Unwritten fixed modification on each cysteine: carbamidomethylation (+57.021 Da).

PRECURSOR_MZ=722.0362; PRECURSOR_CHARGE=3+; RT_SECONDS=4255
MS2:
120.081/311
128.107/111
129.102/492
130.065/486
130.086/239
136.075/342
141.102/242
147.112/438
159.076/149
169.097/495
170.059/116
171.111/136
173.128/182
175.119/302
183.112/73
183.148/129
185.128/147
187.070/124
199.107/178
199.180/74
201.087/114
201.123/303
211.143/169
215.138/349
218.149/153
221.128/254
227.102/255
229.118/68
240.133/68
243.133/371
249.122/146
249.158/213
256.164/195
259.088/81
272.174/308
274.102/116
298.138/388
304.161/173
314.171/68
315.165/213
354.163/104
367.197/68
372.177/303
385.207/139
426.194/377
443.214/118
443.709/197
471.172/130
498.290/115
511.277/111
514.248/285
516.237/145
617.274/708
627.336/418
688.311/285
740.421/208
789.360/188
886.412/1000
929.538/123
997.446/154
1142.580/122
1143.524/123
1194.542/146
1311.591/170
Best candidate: IEELAAILPAEQPTAPEEDK
Conf.: 99%
Also possible: -
Modifications: none
Elemental formula: C95H154N22O35
Calculated monoisotopic mass: 2163.0947 Da
Matched intensity: 50%
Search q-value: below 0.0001
From protein: (E3-independent) E2 ubiquitin-conjugating enzyme UBE2O (Ube2o, Q6ZPJ3)
Residues: 750-769
Protein's organism: Mus musculus
Peak assignments: y1 147.112 | y5 617.274 | y6 688.311 | y7 789.360 | y8 886.412 | y8++ 443.709 | y10 1143.524 | y12 1311.591 | b2 243.133 | b3 372.177 | b6 627.336 | b7 740.421 | y1-H2O 129.102 | y1-NH3 130.086 | y9-NH3 997.446 | b3-H2O 354.163 | a2 215.138 | int. LAA 256.164 | int. PAE 298.138 | int. ELA 314.171 | int. PTAP 367.197 | int. ELAA 385.207 | int. PAEQ 426.194 | int. EELA 443.214 | int. PEED 471.172

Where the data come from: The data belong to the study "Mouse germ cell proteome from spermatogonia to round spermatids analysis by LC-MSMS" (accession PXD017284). The specimen is from Mus musculus. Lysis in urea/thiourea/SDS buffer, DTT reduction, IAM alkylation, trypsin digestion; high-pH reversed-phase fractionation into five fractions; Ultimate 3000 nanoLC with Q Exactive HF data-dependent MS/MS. Conditions of this sample: material: male germ cells; fraction: fraction 1. The proteins were cleaved with trypsin. Fragmentation by HCD; spectra measured on Q Exactive HF.